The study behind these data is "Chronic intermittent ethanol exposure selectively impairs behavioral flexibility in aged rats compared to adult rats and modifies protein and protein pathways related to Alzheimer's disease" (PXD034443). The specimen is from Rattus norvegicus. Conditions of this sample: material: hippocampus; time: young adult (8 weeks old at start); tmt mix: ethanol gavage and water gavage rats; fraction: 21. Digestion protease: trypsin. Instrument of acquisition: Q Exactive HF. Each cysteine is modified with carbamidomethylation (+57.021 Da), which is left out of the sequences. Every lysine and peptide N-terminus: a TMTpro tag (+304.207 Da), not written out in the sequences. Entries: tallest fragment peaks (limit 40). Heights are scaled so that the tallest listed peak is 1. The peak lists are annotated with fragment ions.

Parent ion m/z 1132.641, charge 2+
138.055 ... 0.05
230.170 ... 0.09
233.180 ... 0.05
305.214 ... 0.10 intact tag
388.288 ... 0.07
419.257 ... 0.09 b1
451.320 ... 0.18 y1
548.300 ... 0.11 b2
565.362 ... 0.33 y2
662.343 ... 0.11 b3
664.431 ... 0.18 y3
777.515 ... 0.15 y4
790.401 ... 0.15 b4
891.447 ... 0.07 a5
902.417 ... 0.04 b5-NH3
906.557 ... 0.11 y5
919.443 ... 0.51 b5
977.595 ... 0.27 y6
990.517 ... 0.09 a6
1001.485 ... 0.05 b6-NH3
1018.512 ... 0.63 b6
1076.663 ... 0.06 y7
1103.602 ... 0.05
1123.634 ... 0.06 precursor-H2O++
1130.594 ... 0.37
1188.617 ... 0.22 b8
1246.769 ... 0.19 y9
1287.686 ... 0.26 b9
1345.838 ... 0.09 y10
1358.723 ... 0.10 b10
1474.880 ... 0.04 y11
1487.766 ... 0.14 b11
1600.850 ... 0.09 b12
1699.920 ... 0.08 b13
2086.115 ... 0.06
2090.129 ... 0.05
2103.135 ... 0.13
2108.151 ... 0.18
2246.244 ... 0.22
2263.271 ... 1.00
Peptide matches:
- NENQEVIGVAELVNK (prob. 99%)
Modified residues: only the fixed ones
Molecular formula: C86[13C]14H168N22[15N]4O32
Intensity explained: 66%
Bond coverage: 13 of 14
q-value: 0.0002
From protein: cGMP-dependent 3',5'-cyclic phosphodiesterase (Pde2a, Q01062)
Protein positions: 497-511
Taxon: Rattus norvegicus
Neutral mass: 2263.267 Da